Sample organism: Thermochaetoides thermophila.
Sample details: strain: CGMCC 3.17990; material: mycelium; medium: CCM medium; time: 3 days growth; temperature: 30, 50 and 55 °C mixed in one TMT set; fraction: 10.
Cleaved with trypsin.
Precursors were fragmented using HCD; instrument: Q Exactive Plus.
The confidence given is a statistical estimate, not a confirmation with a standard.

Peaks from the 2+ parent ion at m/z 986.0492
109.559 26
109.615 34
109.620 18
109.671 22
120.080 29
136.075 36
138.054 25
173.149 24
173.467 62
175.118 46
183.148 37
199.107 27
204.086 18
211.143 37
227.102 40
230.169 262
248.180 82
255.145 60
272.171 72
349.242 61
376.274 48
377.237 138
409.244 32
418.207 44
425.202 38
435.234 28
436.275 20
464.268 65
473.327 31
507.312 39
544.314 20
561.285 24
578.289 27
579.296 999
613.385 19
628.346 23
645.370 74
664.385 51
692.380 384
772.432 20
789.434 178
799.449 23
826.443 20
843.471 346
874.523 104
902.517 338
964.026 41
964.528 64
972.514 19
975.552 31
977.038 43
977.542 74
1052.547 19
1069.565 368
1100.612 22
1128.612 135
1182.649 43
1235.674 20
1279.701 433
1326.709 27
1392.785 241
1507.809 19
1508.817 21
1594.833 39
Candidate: [TMT6plex]-FSDLPIPEPTPIYPR, 90%
Calculated mass: 1970.0716 Da
Backbone bonds with an ion: 12 of 14
Protein match: Flavin-containing monooxygenase-like protein (CTHT_0062130, G0SE21)
Location: 103-117
Measured neutral mass: 1970.084 Da
Order not shown by the fragments: P9-T10, P11-I12
Fragment assignments:
109.559 26 unknown
109.615 34 unknown
109.620 18 unknown
109.671 22 unknown
120.080 29 imm(F)
136.075 36 imm(Y)
138.054 25 unknown
173.149 24 unknown
173.467 62 unknown
175.118 46 y1+
183.148 37 LP-CO internal
199.107 27 PT internal
204.086 18 unknown
211.143 37 LP internal
227.102 40 PE internal
230.169 262 intact tag
248.180 82 unknown
255.145 60 y2-NH3+
272.171 72 y2+
349.242 61 a1+
376.274 48 unknown
377.237 138 b1+
409.244 32 PTPI internal
418.207 44 y3-NH3+
425.202 38 PEPT internal
435.234 28 y3+
436.275 20 a2+
464.268 65 b2+
473.327 31 unknown
507.312 39 unknown
544.314 20 unknown
561.285 24 b3-H2O+
578.289 27 unknown
579.296 999 b3+
613.385 19 unknown
628.346 23 y5-NH3+
645.370 74 y5+
664.385 51 a4+
692.380 384 b4+
772.432 20 unknown
789.434 178 b5+
799.449 23 unknown
826.443 20 y7-NH3+
843.471 346 y7+
874.523 104 a6+
902.517 338 b6+
964.026 41 unknown
964.528 64 unknown
972.514 19 y8+
975.552 31 unknown
977.038 43 p-H2O++
977.542 74 p-H2O++ isotope
1052.547 19 y9-NH3+
1069.565 368 y9+
1100.612 22 a8+
1128.612 135 b8+
1182.649 43 y10+
1235.674 20 unknown
1279.701 433 y11+
1326.709 27 b10+
1392.785 241 y12+
1507.809 19 y13+
1508.817 21 y13+ isotope
1594.833 39 y14+